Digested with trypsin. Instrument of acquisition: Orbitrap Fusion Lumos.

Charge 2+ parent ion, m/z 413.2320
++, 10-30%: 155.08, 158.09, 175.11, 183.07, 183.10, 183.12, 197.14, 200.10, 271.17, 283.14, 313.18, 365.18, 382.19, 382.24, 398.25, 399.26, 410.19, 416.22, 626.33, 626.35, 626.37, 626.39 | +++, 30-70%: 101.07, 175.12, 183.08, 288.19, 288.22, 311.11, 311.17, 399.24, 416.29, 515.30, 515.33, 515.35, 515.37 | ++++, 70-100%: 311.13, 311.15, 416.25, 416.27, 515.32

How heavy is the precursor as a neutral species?
It is 824.449 Da, since (m/z − 1.00728) × 2 gives that value.

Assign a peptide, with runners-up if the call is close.
(-17.03)-QAQVQIR, probability 0.99

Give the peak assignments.
175.12 [y1] | 288.19 [y2] | 416.27 [y3] | 515.33 [y4] | 183.07 [b2] | 311.13 [b3] | 410.19 [b4] | 158.09 [y1-NH3] | 271.17 [y2-NH3] | 398.25 [y3-H2O] | 399.24 [y3-NH3] | 626.37 [y5-NH3] | 155.08 [a2] | 283.14 [a3] | 101.07 [Imm-Q]

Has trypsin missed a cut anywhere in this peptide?
No, none.

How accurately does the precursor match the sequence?
Error -1.2 ppm vs. calculated m/z 413.2325.